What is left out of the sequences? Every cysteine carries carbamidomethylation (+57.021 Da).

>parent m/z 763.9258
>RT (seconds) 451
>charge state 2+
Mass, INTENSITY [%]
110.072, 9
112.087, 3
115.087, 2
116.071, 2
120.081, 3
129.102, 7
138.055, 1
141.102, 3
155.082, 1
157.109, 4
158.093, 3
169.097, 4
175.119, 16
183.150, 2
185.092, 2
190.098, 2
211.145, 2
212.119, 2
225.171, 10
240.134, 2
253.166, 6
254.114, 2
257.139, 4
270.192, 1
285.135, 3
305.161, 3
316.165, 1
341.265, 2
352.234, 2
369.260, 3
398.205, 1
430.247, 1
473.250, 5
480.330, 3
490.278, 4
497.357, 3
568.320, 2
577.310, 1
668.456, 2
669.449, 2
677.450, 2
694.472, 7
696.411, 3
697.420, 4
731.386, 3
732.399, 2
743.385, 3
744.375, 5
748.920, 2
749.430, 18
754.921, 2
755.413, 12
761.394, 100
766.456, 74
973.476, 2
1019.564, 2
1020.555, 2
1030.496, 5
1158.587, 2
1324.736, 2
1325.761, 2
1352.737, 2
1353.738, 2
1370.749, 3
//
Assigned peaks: 175.119 (y1) | 490.278 (y4) | 577.310 (y5) | 761.394 (y7) | 973.476 (y9) | 1030.496 (y10) | 1158.587 (y11) | 1370.749 (y13) | 270.192 (b2) | 369.260 (b3) | 497.357 (b4) | 766.456 (b7) | 1352.737 (b13) | 157.109 (y1-H2O) | 158.093 (y1-NH3) | 305.161 (y2-NH3) | 473.250 (y4-NH3) | 743.385 (y7-H2O) | 744.375 (y7-NH3) | 253.166 (b2-NH3) | 352.234 (b3-NH3) | 480.330 (b4-NH3) | 749.430 (b7-NH3) | 1019.564 (b10-H2O) | 1020.555 (b10-NH3) | 341.265 (a3) | 1324.736 (a13) | 754.921 (precursor-H2O(2+)) | 755.413 (precursor-NH3(2+)) | 141.102 (internal PA-CO) | 155.082 (internal GP) | 169.097 (internal PA) | 185.092 (internal PS) | 316.165 (internal PAF) | 398.205 (internal KGPD) | 112.087 (imm(R-NH3)) | 120.081 (imm(F)) | 1353.738 (b13 iso1)
Proposed sequence: RLVKGPDPSSPAFR
Certainty: very strong, 99%
Monoisotopic mass: 1525.8365 Da | Mass error: +0.4 ppm | Cleavages seen: 9 of 13 | From protein: Thrombospondin-1 (THBS1, P07996) | Location: 47-60 | Protein's organism: Homo sapiens | Neutral mass: 1525.837 Da | Order not fixed by the main ion series: P6-D7, P8-S9, P11-F13

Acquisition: Species sampled: Homo sapiens. The study builds an MRM assay for cytokines and chemokines secreted by primary human umbilical vein endothelial cells. This dataset holds the shotgun secretome profiles of untreated cells: three biological replicates, each measured twice. Recorded for this sample: strain: HUVEC (primary human umbilical vein endothelial cells); treatment: untreated; method: shotgun LC-MS/MS, Q Exactive. Proteins were digested with trypsin. MS2 fragmentation method: HCD.